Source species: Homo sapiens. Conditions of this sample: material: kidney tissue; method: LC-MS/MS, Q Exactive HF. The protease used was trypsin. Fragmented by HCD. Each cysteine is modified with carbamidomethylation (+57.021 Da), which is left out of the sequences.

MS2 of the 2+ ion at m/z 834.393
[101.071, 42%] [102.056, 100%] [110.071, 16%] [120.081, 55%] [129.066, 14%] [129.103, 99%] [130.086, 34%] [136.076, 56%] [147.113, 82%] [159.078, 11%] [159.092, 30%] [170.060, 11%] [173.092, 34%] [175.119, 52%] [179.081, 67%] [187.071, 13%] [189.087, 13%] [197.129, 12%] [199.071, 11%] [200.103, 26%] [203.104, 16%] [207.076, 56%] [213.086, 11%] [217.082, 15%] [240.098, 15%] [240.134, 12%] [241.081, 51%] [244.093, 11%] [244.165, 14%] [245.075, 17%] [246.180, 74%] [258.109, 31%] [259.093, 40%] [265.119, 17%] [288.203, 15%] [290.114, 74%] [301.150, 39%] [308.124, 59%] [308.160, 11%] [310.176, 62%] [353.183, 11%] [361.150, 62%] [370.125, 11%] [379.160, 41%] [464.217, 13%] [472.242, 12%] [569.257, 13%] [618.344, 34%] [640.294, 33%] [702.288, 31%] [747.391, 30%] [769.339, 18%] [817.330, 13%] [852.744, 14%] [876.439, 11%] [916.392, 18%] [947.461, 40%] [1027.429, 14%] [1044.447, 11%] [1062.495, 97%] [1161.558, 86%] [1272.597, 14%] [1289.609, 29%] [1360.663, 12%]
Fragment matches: 101.071 [imm. Q], 102.056 [imm. E], 129.103 [y1-H2O], 130.086 [y1-NH3], 136.076 [imm. Y], 147.113 [y1], 159.078 [int. DA-CO], 173.092 [int. TA], 179.081 [a1], 187.071 [int. DA], 200.103 [int. AQ], 207.076 [b1], 217.082 [int. ED-CO], 241.081 [int. EE-H2O], 245.075 [int. ED], 246.180 [y2], 259.093 [int. EE], 290.114 [b2-H2O], 301.150 [int. TAQ], 308.124 [b2], 361.150 [b3-H2O], 379.160 [b3], 472.242 [y4-H2O], 618.344 [y5], 747.391 [y6], 876.439 [y7], 947.461 [y8], 1062.495 [y9], 1161.558 [y10], 1272.597 [y11-NH3], 1289.609 [y11], 1360.663 [y12]
Assignment: (+43.01)-YTAQVDAEEKEDVK [99%]
Mods: carbamylation on the N-terminus | Calculated mass: 1666.7686 Da | Organism: Homo sapiens | Neutral mass: 1666.771 Da